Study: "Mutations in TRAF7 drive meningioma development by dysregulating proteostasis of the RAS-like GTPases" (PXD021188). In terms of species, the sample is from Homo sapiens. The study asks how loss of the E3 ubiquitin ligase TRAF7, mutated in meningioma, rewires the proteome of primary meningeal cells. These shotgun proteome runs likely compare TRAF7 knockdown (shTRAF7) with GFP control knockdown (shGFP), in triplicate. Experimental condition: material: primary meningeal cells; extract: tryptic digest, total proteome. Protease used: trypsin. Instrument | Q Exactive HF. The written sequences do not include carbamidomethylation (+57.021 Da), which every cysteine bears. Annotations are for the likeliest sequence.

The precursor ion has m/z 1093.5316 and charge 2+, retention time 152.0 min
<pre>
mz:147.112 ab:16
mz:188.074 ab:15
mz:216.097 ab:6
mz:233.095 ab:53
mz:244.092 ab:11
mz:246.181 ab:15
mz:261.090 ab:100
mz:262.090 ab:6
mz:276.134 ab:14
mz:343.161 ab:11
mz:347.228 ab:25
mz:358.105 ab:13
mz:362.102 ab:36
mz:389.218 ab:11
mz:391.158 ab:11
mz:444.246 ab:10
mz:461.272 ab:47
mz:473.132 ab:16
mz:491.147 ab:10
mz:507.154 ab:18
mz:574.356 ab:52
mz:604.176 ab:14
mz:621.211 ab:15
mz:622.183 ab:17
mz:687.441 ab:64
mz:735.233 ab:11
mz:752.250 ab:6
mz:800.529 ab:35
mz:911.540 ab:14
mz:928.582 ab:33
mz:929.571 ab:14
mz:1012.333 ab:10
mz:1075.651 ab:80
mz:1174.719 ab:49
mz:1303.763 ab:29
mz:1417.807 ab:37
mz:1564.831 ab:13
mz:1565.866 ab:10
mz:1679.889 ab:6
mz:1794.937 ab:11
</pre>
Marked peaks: y1 +K 147.112 | y2 +V 246.181 | y3 +T 347.228 | y4 +N 461.272 | y5 +L 574.356 | y6 +L 687.441 | y7 +I 800.529 | y8 +Q 928.582 | y9 +F 1075.651 | y10 +V 1174.719 | y11 +E 1303.763 | y12 +N 1417.807 | y14 +DF 1679.889 | y15 +D 1794.937 | b2 +ME 261.090 | b4 +MD 507.154 | b5 +D 622.183 | b8 +FNE 1012.333 | y4-17 444.246 | b5-18 604.176 | a2 233.095 | internal-NT 216.097 | internal-NE 244.092 | internal-FQ 276.134 | internal-NEV 343.161 | internal-MDD 362.102 | internal-FQI 389.218 | internal-FNE 391.158 | internal-EMDD 491.147
Peptide call: MEMDDFNEVFQILLNTVK
Probability correct: 99%
Modifications: none; Formula: C97H152N22O31S2; Monoisotopic mass: 2185.0435 Da; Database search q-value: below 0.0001; Protein's organism: Homo sapiens; Residues whose order the peaks leave open: M1-E2